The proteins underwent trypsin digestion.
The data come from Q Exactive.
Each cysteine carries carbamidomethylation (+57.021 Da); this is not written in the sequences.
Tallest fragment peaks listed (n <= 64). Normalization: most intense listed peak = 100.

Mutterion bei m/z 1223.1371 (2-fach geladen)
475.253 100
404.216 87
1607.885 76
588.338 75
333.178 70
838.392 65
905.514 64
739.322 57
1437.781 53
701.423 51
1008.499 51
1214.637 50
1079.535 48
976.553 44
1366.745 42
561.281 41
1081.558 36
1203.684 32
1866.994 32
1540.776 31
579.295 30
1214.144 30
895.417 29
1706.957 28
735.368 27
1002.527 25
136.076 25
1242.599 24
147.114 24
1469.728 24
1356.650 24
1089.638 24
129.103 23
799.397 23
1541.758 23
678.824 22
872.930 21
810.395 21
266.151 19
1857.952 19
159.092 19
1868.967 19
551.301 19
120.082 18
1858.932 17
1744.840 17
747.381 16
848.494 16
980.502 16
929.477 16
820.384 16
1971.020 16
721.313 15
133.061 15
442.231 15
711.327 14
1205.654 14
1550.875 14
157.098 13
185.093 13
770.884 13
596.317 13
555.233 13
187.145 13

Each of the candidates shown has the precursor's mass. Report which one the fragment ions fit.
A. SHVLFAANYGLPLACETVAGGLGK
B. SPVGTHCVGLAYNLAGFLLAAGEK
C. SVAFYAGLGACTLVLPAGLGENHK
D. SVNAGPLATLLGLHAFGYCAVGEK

Best fit: B
Matched fragment ions of the b and y series: 1 for A, 40 for B, 1 for C and 2 for D.

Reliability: almost certain, 99%
Peak labels: y5+ = 475.253; y4+ = 404.216; y16+ = 1607.885; y6+ = 588.338; y3+ = 333.178; b8+ = 838.392; y9+ = 905.514; b7+ = 739.322; y14+ = 1437.781; y7+ = 701.423; b10+ = 1008.499; precursor-NH3++ = 1214.637; b11+ = 1079.535; y10+ = 976.553; y13+ = 1366.745; b6-H2O+ = 561.281; y21++ = 1081.558; y12+ = 1203.684; y18+ = 1866.994; b15+ = 1540.776; b6+ = 579.295; precursor-H2O++ = 1214.144; b9+ = 895.417; y17+ = 1706.957; b14++ = 735.368; y19++ = 1002.527; imm Y = 136.076; b12+ = 1242.599; y1+ = 147.114; b14+ = 1469.728; b13+ = 1356.650; y11+ = 1089.638; y1-H2O+ = 129.103; b16++ = 799.397; b13++ = 678.824; b17++ = 872.930; a8+ = 810.395; b3-H2O+ = 266.151; b18+ = 1857.952; imm F = 120.082; b17+ = 1744.840; y8+ = 848.494; a10+ = 980.502; b18++ = 929.477; b8-H2O+ = 820.384; b19+ = 1971.020; b7-H2O+ = 721.313; b5+ = 442.231; a7+ = 711.327; y15+ = 1550.875; a2+ = 157.098; b2+ = 185.093; b15++ = 770.884